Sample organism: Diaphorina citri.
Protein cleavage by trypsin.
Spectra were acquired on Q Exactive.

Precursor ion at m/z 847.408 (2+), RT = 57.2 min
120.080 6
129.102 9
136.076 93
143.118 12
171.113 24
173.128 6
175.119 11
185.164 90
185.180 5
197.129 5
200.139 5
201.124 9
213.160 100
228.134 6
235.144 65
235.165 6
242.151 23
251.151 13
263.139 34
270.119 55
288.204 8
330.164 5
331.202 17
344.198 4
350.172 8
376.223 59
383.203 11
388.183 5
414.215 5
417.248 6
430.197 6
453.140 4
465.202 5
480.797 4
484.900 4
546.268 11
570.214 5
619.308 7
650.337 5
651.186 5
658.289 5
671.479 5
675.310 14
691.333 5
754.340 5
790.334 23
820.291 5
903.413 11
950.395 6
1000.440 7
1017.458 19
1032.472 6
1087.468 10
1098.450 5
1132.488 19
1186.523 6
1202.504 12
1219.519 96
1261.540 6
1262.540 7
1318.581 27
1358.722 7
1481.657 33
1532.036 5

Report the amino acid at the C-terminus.
That is asparagine (N).

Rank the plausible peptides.
IVYVSDNLDEYLHN
Confidence: 0.99
Competing matches: none close

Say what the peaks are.
213.160: b2, 1219.519: y10, 136.076: imm. Y, 185.164: a2, 235.144: internal-VY-CO, 376.223: b3, 270.119: y2, 263.139: internal-VY, 1481.657: y12, 1318.581: y11, 790.334: y6, 1132.488: y9, 1017.458: y8, 675.310: y5, 251.151: internal-LH, 1202.504: y10-NH3, 383.203: y3, 903.413: y7, 546.268: y4, 350.172: internal-YVS, 1000.440: y8-NH3, 228.134: internal-NL, 658.289: y5-NH3, 200.139: internal-NL-CO, 414.215: internal-YLH
Looks chimeric with: VAAVC(+45.99)QASQQMIDDGHFASDEIR (3+), giving 171.113: b2, 175.119: y1, 242.151: b3, 288.204: y2, 417.248: y3, 619.308: y5, 1261.540: y11